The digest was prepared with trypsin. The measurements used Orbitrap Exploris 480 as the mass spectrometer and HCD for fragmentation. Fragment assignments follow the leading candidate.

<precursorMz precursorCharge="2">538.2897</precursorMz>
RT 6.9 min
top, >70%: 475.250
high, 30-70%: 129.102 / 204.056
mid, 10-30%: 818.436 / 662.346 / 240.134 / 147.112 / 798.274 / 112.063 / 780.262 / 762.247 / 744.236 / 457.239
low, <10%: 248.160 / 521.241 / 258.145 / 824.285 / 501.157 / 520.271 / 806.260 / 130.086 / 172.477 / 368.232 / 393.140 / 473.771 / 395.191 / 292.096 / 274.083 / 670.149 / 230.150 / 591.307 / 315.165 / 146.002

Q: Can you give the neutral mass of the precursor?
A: A neutral mass of 1074.565 Da follows from (m/z − 1.00728) × 2.

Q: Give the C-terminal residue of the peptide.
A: Residue: lysine (K).

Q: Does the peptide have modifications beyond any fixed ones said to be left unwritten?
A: Modifications to report: none.

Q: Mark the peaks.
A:
129.102	y1-H2O
130.086	y1-NH3
147.112	y1
230.150	a2
240.134	b2-H2O
258.145	b2
315.165	b3
473.771	y10(2+)
520.271	y5
591.307	y6
662.346	y7
818.436	y9

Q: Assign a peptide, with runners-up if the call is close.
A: EKGVAASSAQK
How sure: high, 99%

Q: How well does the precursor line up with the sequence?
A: Calculation gives m/z 538.2907, hence an error of -1.9 ppm.

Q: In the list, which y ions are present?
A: y1, y5, y6, y7, y9 and y10.

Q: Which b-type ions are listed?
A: b2 and b3.